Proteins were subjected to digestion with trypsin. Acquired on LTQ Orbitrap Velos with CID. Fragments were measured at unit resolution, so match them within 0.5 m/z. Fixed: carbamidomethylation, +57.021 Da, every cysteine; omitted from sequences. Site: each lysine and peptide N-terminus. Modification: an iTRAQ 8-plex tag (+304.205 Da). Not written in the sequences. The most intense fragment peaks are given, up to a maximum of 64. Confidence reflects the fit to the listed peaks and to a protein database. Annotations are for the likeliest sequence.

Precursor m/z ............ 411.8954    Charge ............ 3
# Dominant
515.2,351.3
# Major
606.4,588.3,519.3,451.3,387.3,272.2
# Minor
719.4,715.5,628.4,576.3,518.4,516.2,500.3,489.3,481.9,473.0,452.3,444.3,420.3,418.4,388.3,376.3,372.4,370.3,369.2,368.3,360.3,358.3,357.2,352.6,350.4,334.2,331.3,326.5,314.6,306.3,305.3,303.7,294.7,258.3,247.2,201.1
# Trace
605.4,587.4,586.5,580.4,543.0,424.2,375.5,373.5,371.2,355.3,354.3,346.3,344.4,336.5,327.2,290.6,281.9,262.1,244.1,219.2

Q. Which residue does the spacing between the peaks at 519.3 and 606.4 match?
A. The two peaks differ by 87.1; this matches serine (S), residue mass 87.0.

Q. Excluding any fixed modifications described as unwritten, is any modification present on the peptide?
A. No.

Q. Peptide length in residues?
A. The peptide has 8 residues.

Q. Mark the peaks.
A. y2 +PR (272.2), y3 +D (387.3), y4 +Q (515.2), y5 +L (628.4), y5²⁺ (314.6), y6 +S (715.5), y6²⁺ (358.3), b1 +D (420.3), b2 +V (519.3), b3 +S (606.4), b4 +L (719.4), b4²⁺ (360.3), b6²⁺ +QD (481.9), y3-H2O (369.2), b3-H2O (588.3), b4-H2O²⁺ (351.3), b6-H2O²⁺ (473.0), y3 13C (388.3), y4 13C (516.2)

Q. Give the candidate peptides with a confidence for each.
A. DVSLQDPR
Estimated probability: 99%
Other contenders: n/a

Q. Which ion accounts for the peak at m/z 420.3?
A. m/z 420.3 corresponds to b1, i.e. the first residue (D), charge 1+.

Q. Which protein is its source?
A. Mitogen-activated protein kinase kinase kinase kinase (Map4k2, A6HZG5, Rattus norvegicus), residues 6 to 13.

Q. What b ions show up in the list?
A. b1, b2, b3, b4 and b6.

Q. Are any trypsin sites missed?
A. No.